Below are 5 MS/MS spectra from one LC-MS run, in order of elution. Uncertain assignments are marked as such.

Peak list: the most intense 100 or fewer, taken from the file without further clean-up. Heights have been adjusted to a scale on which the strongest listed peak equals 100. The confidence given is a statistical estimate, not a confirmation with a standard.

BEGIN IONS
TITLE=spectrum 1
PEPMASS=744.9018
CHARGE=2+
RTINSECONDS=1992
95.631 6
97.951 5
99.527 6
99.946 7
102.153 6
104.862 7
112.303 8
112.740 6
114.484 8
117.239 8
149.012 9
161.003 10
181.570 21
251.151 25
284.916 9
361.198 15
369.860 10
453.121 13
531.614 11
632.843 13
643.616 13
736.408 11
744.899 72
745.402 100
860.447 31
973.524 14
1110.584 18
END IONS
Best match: HLQHLAEVSAEVR, probability 90%
Identified fragments:
745.402  p++ M+1
744.899  p++
860.447  y8
251.151  b2
1110.584  y10
361.198  b3-H2O
973.524  y9

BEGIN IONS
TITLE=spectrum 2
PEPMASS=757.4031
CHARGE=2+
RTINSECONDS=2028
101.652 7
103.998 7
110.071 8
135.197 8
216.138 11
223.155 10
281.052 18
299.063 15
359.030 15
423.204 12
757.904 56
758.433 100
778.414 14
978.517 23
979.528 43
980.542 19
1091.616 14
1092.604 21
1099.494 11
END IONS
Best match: SPTHLTVSSTNTLR, probability 60%
Identified fragments:
978.517  y9
1091.616  y10
778.414  y7
423.204  b4
110.071  immonium H

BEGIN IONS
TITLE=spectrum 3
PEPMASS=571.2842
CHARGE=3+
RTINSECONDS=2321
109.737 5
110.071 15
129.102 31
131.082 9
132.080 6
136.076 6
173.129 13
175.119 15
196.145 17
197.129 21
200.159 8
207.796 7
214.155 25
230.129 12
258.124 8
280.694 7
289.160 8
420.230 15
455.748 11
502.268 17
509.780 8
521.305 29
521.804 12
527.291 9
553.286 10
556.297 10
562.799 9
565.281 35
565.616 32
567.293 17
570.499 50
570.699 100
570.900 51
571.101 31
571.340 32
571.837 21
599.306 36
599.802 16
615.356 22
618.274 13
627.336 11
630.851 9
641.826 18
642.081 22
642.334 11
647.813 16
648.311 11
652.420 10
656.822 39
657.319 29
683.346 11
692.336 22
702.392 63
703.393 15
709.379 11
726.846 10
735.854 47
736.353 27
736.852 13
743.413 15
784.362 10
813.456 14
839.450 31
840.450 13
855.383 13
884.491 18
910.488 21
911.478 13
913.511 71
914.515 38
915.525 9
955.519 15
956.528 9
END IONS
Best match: QLSADSAEAHSLNVNR, probability 99%
Identified fragments:
702.392  y6
735.854  y14++
656.822  y12++
599.306  y11++
565.281  p-H2O+++
565.616  p-H2O+++ M+1
839.450  y7
657.319  y12++ M+1
736.353  y14++ M+1
214.155  a2
615.356  y5
692.336  y13++
910.488  y8
502.268  y4
647.813  y12-H2O++
599.802  y11++ M+1
420.230  y7++
703.393  y6 M+1
175.119  y1
110.071  immonium H
855.383  b9-H2O
736.852  y14++ M+2
840.450  y7 M+1
455.748  y8++
648.311  y12-H2O++ M+1
726.846  y14-H2O++
289.160  y2

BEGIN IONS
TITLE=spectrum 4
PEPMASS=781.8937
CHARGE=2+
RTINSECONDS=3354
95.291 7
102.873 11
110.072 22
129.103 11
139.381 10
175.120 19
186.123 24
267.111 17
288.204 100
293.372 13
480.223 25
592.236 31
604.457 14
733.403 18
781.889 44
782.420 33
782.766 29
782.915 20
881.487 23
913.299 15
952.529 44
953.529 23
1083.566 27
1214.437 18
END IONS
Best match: NVEHMAEVHIDIR, probability 90%
Identified fragments:
288.204  y2
952.529  y8
781.889  p++
1083.566  y9
480.223  b4
186.123  a2
881.487  y7
953.529  y8 M+1
110.072  immonium H
175.120  y1
267.111  int(EH)

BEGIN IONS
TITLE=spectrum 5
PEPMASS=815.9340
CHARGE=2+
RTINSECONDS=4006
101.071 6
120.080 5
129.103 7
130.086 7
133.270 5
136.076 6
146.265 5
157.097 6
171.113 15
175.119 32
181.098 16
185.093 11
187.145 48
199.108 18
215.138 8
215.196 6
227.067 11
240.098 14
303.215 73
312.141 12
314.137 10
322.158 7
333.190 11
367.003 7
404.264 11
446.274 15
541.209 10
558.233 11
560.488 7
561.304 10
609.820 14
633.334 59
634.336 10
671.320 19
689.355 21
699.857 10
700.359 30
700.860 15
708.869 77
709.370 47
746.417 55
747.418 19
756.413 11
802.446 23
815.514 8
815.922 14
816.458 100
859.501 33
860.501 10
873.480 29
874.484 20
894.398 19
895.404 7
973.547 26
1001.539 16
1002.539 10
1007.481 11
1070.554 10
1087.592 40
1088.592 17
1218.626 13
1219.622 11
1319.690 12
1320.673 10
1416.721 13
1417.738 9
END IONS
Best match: TLPTMNNLISQDKR, probability 99%
Identified fragments:
708.869  y12++
303.215  y2
633.334  y5
746.417  y6
187.145  a2
709.370  y12++ M+1
1087.592  y9
859.501  y7
175.119  y1
700.359  y12-NH3++
973.547  y8
671.320  int(PTMNNL)
747.418  y6 M+1
199.108  int(PT)
1088.592  y9 M+1
181.098  int(PT-H2O)
700.860  y12-NH3++ M+1
171.113  int(PT-CO)
609.820  y10++
1218.626  y10
1416.721  y12
1319.690  y11
558.233  int(PTMNN)
756.413  y13-H2O++
1219.622  y10 M+1
634.336  y5 M+1
1070.554  y9-NH3
860.501  y7 M+1
699.857  y12-H2O++
215.138  b2
101.071  immonium Q
Likely interfering peptide: EDEQQQALQDIASR (2+, m/z 815.89): y3 333.190, y4 446.274, y5 561.304, y7 802.446, y8 873.480, y9 1001.539

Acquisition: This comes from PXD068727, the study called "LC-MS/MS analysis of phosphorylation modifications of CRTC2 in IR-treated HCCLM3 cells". The specimen is from Homo sapiens. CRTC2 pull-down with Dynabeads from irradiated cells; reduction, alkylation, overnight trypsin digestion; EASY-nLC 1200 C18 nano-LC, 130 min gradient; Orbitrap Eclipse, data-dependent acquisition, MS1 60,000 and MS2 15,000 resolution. Protease used: trypsin. Fragmentation was carried out by HCD, with Orbitrap Eclipse as the instrument.